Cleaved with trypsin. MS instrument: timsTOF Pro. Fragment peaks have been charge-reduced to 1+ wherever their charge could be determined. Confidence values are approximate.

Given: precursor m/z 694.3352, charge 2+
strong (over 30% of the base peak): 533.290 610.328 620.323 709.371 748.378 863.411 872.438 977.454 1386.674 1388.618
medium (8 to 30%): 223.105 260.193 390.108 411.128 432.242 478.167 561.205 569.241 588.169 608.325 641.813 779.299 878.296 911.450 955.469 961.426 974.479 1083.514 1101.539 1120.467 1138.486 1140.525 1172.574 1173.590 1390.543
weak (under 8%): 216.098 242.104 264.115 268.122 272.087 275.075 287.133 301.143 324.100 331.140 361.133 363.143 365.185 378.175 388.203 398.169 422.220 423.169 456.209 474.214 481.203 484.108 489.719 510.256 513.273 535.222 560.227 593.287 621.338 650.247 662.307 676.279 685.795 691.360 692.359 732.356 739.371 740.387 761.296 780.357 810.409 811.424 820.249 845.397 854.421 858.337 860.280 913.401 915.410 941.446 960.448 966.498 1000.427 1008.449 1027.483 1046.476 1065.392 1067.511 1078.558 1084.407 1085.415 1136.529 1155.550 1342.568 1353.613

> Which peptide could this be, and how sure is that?
SQAQTYTVSTSSK
Conf.: confident

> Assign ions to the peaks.
b(2)	216.098
b(3)	287.133
b(4)-NH3	398.169
y(4)	422.220
y(6)	608.325
y(12)-H2O 2+	641.813
y(7)-H2O	691.360
y(7)-NH3	692.359
y(7)	709.371
b(7)	780.357
y(8)-H2O	854.421
y(8)	872.438
y(9)-H2O	955.469
b(10)	1067.511
y(10)-H2O	1083.514
y(10)	1101.539
b(11)-H2O	1136.529
y(11)-NH3	1155.550
y(11)	1172.574

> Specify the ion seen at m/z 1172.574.
What appears at m/z 1172.574 is y(11), namely the last 11 residues (AQTYTVSTSSK), charge 1+.

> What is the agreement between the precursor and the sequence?
The theoretical m/z is 694.3386, which gives an error of -4.9 ppm.

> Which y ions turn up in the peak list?
y4, y6, y7, y8, y10 and y11.

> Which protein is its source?
IQ domain-containing protein N (Iqcn, A0A1D5RMD1), residues 416 to 428.